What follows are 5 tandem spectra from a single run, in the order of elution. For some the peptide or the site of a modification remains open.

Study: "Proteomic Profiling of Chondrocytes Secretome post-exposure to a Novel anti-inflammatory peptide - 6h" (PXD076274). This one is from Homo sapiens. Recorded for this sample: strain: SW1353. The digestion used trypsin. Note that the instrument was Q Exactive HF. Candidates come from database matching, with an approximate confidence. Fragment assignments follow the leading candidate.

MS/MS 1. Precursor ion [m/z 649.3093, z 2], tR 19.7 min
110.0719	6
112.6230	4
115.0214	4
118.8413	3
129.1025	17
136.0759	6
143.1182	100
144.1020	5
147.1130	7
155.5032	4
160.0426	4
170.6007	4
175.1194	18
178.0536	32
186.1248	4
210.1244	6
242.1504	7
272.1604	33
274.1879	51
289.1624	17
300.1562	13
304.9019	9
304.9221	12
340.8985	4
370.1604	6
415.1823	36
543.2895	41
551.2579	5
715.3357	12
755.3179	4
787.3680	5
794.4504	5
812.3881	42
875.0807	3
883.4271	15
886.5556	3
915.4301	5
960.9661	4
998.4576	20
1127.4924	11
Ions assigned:
* 175.1194 = y1 +R
* 274.1879 = y2 +V
* 543.2895 = y5 +GPD
* 715.3357 = y7 +GD
* 812.3881 = y8 +P
* 883.4271 = y9 +A
* 998.4576 = y10 +D
* 1127.4924 = y11 +E
* 300.1562 = b2 +[Carbamidomethyl]-IE
* 415.1823 = b3 +D
* 755.3179 = b7
* 143.1182 = a1
* 272.1604 = a2
Assignment: [Carbamidomethyl]-IEDAPGDGPDVR 90%

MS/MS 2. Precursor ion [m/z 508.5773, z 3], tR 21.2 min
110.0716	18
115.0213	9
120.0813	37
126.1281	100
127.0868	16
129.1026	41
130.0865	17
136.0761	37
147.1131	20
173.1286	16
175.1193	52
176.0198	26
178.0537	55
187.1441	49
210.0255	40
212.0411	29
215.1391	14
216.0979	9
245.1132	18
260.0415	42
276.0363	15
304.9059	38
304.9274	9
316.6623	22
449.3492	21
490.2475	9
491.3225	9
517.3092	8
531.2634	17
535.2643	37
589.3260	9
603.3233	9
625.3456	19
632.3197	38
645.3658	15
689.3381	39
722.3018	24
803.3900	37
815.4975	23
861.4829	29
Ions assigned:
* 175.1193 = y1 +R
* 535.2643 = y4 +SIC[Carbamidomethyl]
* 632.3197 = y5 +P
* 316.6623 = y5^2
* 689.3381 = y6 +G
* 722.3018 = b5
* 136.0761 = immonium Y
Assignment: KDYE[Carbamidomethyl]EIGPSIC[Carbamidomethyl]R 10%; alternatively KDYEE[Carbamidomethyl]IGPSIC[Carbamidomethyl]R 10%; alternatively KD[Carbamidomethyl]YEEIGPSIC[Carbamidomethyl]R 10%; alternatively [Carbamidomethyl]-KDYEEIGPSIC[Carbamidomethyl]R 5%
These differ only in where the modification sits.

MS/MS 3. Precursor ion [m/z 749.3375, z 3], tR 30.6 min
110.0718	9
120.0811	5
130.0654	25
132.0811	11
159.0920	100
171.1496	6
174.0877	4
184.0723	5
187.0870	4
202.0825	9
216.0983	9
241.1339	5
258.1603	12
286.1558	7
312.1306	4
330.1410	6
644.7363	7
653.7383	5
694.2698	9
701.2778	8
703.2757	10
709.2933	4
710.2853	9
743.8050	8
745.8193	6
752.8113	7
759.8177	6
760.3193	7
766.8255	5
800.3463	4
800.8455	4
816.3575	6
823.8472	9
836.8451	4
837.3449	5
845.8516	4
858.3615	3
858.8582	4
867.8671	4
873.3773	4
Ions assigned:
* 709.2933 = b11^2
* 759.8177 = b12^2 +T
* 845.8516 = y14-H2O^2
* 120.0811 = immonium F
* 760.3193 = b12^2 M+1
Assignment: [Carbamidomethyl]-LRNPC[Carbamidomethyl]TSEQNC[Carbamidomethyl]TSPFSYK 35%

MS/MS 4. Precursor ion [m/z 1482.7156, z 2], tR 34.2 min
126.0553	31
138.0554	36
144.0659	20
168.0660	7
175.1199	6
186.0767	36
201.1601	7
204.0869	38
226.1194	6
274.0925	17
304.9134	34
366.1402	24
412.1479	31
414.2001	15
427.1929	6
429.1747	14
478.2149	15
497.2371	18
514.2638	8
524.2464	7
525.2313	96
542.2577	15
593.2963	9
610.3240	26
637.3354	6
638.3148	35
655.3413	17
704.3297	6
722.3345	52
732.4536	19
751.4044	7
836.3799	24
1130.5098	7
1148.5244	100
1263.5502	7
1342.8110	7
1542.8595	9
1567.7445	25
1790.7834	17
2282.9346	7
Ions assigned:
* 478.2149 = y4
* 722.3345 = y6 +PF
* 836.3799 = y7 +N
* 1148.5244 = y10 +PSQ
* 1263.5502 = y11 +D
* 1790.7834 = y17
* 429.1747 = b4
* 542.2577 = b5 +L
* 655.3413 = b6 +I
* 704.3297 = y6-H2O
* 1130.5098 = y10-H2O
* 412.1479 = b4-NH3
* 524.2464 = b5-H2O
* 525.2313 = b5-NH3
* 637.3354 = b6-H2O
* 638.3148 = b6-NH3
* 751.4044 = b7-NH3
* 514.2638 = a5
* 414.2001 = internal GENL
* 427.1929 = internal PSQN
Assignment: QGENLILGFSIGGGIDQDPSQNPFSEDK as its M+2 isotope 90%

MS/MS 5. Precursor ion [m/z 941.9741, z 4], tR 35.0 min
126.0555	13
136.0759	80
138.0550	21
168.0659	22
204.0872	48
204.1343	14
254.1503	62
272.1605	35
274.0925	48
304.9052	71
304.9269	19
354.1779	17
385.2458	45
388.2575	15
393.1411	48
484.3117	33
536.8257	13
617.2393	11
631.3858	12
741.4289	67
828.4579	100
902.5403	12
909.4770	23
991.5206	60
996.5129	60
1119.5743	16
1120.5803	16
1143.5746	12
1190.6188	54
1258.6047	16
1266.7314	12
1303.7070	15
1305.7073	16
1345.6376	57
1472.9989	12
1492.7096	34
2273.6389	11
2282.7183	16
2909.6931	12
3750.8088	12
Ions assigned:
* 204.1343 = y2 +GK
* 388.2575 = y4 +LA
* 741.4289 = y7 +PQQ
* 828.4579 = y8 +S
* 991.5206 = y9 +Y
* 1119.5743 = y10 +Q
* 1190.6188 = y11 +A
* 1303.7070 = y12 +L
* 909.4770 = y18^2
* 272.1605 = b3 +ASL
* 385.2458 = b4 +L
* 484.3117 = b5 +V
* 254.1503 = b3-H2O
* 354.1779 = internal PQQ
* 136.0759 = immonium Y
* 1120.5803 = y10 M+1
Assignment: ASLLVSNQNGNM[Oxidation]YTSSVYGSLASVLAQYSPQQLAGK as its M+2 isotope 60%; alternatively ASLLVSNQN[Deamidated]GNM[Oxidation]YTSSVYGSLASVLAQYSPQQLAGK as its M+1 isotope 20%
The extra dalton could be deamidation or an isotope peak.